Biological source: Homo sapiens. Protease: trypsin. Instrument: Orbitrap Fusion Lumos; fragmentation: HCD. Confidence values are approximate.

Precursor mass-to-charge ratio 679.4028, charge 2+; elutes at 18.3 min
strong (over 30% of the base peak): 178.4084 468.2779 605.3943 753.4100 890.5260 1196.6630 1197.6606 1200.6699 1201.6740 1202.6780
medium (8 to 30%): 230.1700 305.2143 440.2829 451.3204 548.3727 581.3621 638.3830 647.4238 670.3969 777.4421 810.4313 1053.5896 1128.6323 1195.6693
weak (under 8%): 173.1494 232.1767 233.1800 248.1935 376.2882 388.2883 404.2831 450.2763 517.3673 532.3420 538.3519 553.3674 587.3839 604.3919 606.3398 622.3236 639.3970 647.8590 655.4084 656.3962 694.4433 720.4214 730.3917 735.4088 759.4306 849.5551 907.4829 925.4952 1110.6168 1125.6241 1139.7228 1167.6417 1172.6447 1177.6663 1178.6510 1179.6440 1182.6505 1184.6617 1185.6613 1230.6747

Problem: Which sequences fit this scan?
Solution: [TMTpro]-YLGDGPK[TMTpro] (confidence 0.99)

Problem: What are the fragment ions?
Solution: 605.3943 (y3); 753.4100 (b4); 468.2779 (b1); 890.5260 (y6); 777.4421 (y5); 581.3621 (b2); 548.3727 (y2); 305.2143 (cleaved tag); 440.2829 (a1); 810.4313 (b5); 451.3204 (y1); 670.3969 (parent-H2O++); 638.3830 (b3); 720.4214 (y4); 553.3674 (a2); 587.3839 (y3-H2O); 907.4829 (b6); 759.4306 (y5-H2O)

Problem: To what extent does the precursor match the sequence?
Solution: Taking 679.4022 as the calculated m/z, the error equals +0.9 ppm.

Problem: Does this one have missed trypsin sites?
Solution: Zero missed sites.